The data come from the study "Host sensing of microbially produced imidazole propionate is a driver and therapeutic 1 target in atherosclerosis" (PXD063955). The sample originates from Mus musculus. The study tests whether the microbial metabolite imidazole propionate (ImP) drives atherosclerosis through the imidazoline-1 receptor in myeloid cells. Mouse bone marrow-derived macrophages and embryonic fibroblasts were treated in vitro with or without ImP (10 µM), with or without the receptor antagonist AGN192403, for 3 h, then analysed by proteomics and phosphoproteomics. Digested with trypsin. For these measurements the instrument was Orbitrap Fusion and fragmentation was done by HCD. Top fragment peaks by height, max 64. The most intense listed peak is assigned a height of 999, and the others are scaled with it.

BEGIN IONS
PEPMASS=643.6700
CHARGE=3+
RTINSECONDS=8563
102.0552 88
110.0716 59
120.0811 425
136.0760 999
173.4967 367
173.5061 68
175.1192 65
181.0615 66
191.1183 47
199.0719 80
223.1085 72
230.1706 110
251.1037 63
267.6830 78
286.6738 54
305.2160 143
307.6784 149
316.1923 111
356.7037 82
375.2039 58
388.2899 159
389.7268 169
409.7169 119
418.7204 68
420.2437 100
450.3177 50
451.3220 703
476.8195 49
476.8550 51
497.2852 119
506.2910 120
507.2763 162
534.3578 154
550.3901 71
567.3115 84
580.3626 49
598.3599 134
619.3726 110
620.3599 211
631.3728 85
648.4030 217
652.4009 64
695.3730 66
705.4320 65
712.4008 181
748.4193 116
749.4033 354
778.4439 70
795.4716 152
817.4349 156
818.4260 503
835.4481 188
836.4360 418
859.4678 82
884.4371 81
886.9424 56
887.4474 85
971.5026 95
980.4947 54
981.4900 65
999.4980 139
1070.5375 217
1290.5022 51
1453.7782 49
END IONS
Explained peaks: 451.3220 y1; 598.3599 y2; 712.4008 y3; 356.7037 y3 2+; 859.4678 y4; 420.2437 b1; 507.2763 b2; 620.3599 b3; 749.4033 b4; 836.4360 b5; 999.4980 b6; 1070.5375 b7; 534.3578 y2-CH4SO; 648.4030 y3-CH4SO; 695.3730 y3-NH3; 795.4716 y4-CH4SO; 818.4260 b5-H2O; 981.4900 b6-H2O; 971.5026 a6; 223.1085 int. SY-CO; 251.1037 int. SY; 102.0552 imm E; 120.0811 imm F; 136.0760 imm Y; 305.2160 whole tag
What it could be:
  [TMTpro]-N[Deamidated]SLESYAFNM[Oxidation]K[TMTpro] (prob. 99%)
PTMs: a TMTpro tag on the N-terminus, deamidation on N1, oxidation on M10 and a TMTpro tag on K11 | Theoretical neutral mass: 1927.9847 Da | Precursor mass error: +1.8 ppm | Share of listed intensity explained: 61% | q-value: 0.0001 | Species: Mus musculus | Neutral mass: 1927.988 Da